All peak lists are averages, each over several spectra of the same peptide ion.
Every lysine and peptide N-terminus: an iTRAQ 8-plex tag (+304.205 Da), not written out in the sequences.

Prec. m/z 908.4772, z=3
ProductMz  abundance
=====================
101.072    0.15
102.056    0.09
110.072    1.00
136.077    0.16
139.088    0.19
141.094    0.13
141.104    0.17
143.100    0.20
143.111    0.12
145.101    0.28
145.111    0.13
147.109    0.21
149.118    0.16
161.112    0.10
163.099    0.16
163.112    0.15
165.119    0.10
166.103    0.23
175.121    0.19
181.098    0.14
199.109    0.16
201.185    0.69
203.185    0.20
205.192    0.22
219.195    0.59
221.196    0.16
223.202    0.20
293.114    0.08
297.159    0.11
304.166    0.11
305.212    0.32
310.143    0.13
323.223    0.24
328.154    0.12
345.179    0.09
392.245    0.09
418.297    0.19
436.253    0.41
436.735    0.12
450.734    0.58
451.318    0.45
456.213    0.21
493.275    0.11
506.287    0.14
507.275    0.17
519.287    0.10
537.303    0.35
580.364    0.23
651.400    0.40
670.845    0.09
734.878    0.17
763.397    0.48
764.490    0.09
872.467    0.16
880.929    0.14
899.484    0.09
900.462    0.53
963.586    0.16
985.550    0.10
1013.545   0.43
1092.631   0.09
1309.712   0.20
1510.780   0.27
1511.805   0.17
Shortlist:
  MTPEHLPTEQYEAQLAEK - 99%
PTMs: only the fixed ones
Chemical formula: C106[13C]14H191N29[15N]2O38S
Theoretical neutral mass: 2722.4097 Da
Bonds covered: 13 of 17
Source protein: tRNA/tmRNA (uracil-C(5))-methyltransferase (trmA, P23003)
Ion assignments:
- immonium Q, 101.072
- immonium E, 102.056
- immonium H, 110.072
- immonium Y, 136.077
- internal-TP-H2O, 181.098
- internal-TP, 199.109
- internal-YE, 293.114
- tag ion, 305.212
- internal-TPE-H2O, 310.143
- internal-TPE, 328.154
- b1, 436.253
- b5^2, 450.734
- y1, 451.318
- internal-PTEQ, 456.213
- b6^2, 507.275
- b2-H2O, 519.287
- b2, 537.303
- y2, 580.364
- y3, 651.400
- b9^2, 670.845
- b10^2, 734.878
- b4, 763.397
- y4, 764.490
- a5, 872.467
- b12^2, 880.929
- b5, 900.462
- y6, 963.586
- a6, 985.550
- b6, 1013.545
- y7, 1092.631

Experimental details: Sampled organism(s): Escherichia coli. Ions fragmented via HCD.